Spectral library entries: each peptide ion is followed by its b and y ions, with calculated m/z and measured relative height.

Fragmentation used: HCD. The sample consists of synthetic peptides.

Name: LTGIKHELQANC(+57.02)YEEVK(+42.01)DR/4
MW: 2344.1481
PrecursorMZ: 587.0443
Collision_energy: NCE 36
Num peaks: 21
175.119 35 y1
215.139 24 b2
230.629 4 y3^2+
272.160 4 b3
280.164 3 y4^2+
290.146 23 y2
402.559 8 b11^3+
460.251 73 y3
510.795 16 b9^2+
546.314 25 b10^2+
559.320 72 y4
603.336 38 b11^2+
683.351 27 b12^2+
688.362 100 y5
779.441 3 b7
817.405 79 y6
892.525 10 b8
980.468 9 y7
1020.584 10 b9
1091.621 4 b10
1205.664 4 b11

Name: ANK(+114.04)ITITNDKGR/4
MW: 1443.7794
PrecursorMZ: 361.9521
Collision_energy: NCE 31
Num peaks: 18
175.119 10 y1
186.087 15 b2
214.616 6 b3^2+
232.140 11 y2
238.135 2 y4^2+
295.156 6 y5^2+
345.680 47 y6^2+
360.235 36 y3
402.222 23 y7^2+
428.225 37 b3
452.746 30 y8^2+
475.262 16 y4
509.288 6 y9^2+
541.309 4 b4
589.305 28 y5
690.353 100 y6
803.437 9 y7
904.485 5 y8

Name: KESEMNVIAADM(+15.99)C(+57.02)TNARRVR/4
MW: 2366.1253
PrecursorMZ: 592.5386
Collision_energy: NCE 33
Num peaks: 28
173.092 4 b3^2+
175.119 34 y1
258.145 6 b2
274.187 3 y2
303.134 1 b5^2+
360.155 13 b6^2+
393.866 6 y9^3+
409.689 6 b7^2+
430.288 2 y3
432.208 4 y10^3+
436.762 3 y7^2+
455.887 11 y11^3+
474.219 20 b4
479.566 15 y12^3+
501.750 2 b9^2+
516.778 8 y8^2+
517.261 11 y13^3+
550.284 7 y14^3+
588.298 2 y15^3+
590.295 26 y9^2+
605.260 21 b5
647.809 21 y10^2+
683.327 38 y11^2+
718.846 100 y12^2+
775.388 31 y13^2+
818.371 47 b7
824.922 8 y14^2+
931.455 5 b8

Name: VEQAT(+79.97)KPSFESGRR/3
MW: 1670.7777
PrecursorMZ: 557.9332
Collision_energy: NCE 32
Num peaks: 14
175.119 31 y1
229.118 59 b2
238.140 24 y4^2+
302.662 4 y5^2+
357.177 22 b3
419.712 5 y7^2+
428.214 8 b4
468.238 100 y8^2+
475.274 7 y4
532.286 65 y9^2+
658.311 11 y11^2+
722.341 10 y12^2+
786.862 9 y13^2+
935.469 20 y8

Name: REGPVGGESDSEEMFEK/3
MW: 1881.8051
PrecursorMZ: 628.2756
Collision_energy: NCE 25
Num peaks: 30
147.113 39 y1
270.150 14 b5^2+
276.155 54 y2
286.151 7 b2
298.661 9 b6^2+
327.172 12 b7^2+
343.172 15 b3
391.693 24 b8^2+
423.224 36 y3
435.209 12 b9^2+
492.723 14 b10^2+
536.239 11 b11^2+
539.294 100 b5
551.224 16 y9^2+
554.264 28 y4
596.315 45 b6
653.337 53 b7
665.281 18 b13^2+
672.767 12 y12^2+
683.307 47 y5
730.802 5 b14^2+
782.379 75 b8
812.349 47 y6
869.411 14 b9
899.382 73 y7
984.438 15 b10
1014.408 43 y8
1101.440 41 y9
1230.483 9 y10
1344.526 8 y12

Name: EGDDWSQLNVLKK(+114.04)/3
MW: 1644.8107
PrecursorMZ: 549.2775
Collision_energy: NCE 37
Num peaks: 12
187.071 3 b2
261.156 69 y1
389.251 100 y2
417.125 11 b4
502.335 91 y3
601.403 48 y4
603.205 12 b5
690.237 9 b6
715.446 61 y5
818.295 9 b7
828.530 35 y6
1043.621 5 y8

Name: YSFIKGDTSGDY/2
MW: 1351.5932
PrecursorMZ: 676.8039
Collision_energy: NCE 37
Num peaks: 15
182.081 100 y1
251.103 44 b2
297.108 24 y2
354.130 2 y3
398.171 19 b3
441.162 2 y4
511.255 4 b4
542.209 2 y5
696.372 4 b6
811.398 5 b7
842.353 25 y8
955.437 7 y9
1102.505 6 y10
1171.527 6 b11
1189.537 5 y11

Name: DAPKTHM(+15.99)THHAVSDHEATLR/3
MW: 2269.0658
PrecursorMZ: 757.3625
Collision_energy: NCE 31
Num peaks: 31
175.119 27 y1
187.071 13 b2
363.698 13 y6^2+
460.288 27 y4
464.728 7 y8^2+
513.267 20 b5
514.262 13 y9^2+
518.237 7 b9^2+
549.781 20 y10^2+
586.767 33 b10^2+
589.330 20 y5
618.310 100 y11^2+
622.285 47 b11^2+
650.326 7 b6
671.820 20 b12^2+
686.839 20 y12^2+
715.336 7 b13^2+
726.389 87 y6
737.363 20 y13^2+
772.849 20 b14^2+
810.881 20 y14^2+
841.416 20 y7
879.410 53 y15^2+
928.448 73 y8
929.934 80 y16^2+
993.982 13 y17^2+
1027.517 80 y9
1035.468 20 b9
1042.508 27 y18^2+
1098.554 73 y10
1235.613 20 y11